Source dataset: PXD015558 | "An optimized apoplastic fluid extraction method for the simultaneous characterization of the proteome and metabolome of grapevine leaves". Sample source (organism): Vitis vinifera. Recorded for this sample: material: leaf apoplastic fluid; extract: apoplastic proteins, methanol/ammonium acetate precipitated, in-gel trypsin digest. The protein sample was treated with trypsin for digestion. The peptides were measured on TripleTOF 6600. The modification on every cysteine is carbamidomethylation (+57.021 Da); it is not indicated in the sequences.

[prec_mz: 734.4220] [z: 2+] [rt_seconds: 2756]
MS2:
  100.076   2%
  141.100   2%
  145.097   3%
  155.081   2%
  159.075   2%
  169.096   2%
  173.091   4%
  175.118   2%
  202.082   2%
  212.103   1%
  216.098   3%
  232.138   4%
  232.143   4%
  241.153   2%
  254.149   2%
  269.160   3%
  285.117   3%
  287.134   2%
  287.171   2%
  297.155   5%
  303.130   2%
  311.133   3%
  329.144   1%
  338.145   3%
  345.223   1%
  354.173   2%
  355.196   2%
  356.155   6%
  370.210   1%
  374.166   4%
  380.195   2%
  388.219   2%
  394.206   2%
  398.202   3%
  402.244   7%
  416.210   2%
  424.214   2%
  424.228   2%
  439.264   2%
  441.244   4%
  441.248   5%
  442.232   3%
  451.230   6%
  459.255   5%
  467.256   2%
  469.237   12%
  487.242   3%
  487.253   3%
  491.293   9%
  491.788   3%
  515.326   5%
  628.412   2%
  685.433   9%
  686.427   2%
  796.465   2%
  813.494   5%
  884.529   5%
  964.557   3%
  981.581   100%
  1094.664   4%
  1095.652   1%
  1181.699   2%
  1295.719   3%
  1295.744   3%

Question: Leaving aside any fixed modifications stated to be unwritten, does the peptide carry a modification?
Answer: Negative.

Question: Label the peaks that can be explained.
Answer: y1+ 175.12; y3+ 345.22; y4+ 402.24; y5+ 515.33; y6+ 628.41; y7+ 685.43; y8+ 813.49; y9+ 884.53; y10+ 981.58; y10++ 491.29; y11+ 1094.66; y12+ 1181.70; y14+ 1295.74; b2+ 173.09; b4+ 287.13; b5+ 374.17; b6+ 487.25; y8-NH3+ 796.47; y10-NH3+ 964.56; b2-H2O+ 155.08; b3-H2O+ 212.10; b5-H2O+ 356.16; b6-H2O+ 469.24; a2+ 145.10; a6+ 459.26; int. PA-CO 141.10; int. TG 159.08; int. PA 169.10; int. GGS 202.08; int. TGG 216.10; int. PAQ 297.16; int. TGGS 303.13; int. PAQG 354.17; int. GSLP 355.20; int. AQGL 370.21; int. PAQGL 467.26; y10++ isotope 491.79; y7+ isotope 686.43; y11+ isotope 1095.65

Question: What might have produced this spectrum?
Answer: ATGGSLPAQGLLGLGR
Confidence: 99%

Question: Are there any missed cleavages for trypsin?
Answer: It has none.

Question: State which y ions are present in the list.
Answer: y1, y3, y4, y5, y6, y7, y8, y9, y10, y11, y12 and y14.

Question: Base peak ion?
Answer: Assignment for m/z 981.581: y10+, i.e. the last 10 residues (PAQGLLGLGR), charge 1+.